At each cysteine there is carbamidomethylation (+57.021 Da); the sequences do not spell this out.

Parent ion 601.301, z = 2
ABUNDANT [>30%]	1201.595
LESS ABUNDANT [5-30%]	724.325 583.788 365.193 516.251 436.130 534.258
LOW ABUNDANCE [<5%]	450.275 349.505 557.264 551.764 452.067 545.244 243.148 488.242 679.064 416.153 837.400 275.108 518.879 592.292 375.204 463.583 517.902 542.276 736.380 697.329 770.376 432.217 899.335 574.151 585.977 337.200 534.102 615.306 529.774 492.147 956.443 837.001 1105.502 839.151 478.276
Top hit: VAGHLYEGEAR
How sure: confident
Modified residues: none | Share of listed intensity explained: 64% | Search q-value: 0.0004 | From protein: Localization factor PodJL (podJ, B8GXA0) | Taxon: Caulobacter vibrioides | Order not shown by the fragments: G3-H4, Y6-E7, A10-R11
Fragment ions: 1201.595 = precursor, 724.325 = y6, 365.193 = b4, 516.251 = y9(2+), 551.764 = y10(2+), 837.400 = y7, 592.292 = precursor-H2O(2+), 375.204 = y3, 770.376 = b7, 432.217 = y4, 337.200 = a4, 956.443 = b9, 478.276 = b5

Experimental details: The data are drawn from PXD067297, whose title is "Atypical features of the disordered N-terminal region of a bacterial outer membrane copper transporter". Organism(s): Caulobacter vibrioides NA1000. Conditions of this sample: strain: NA1000; medium: PYE. Digestion of the proteins employed trypsin. The mass spectrometer was timsTOF Pro.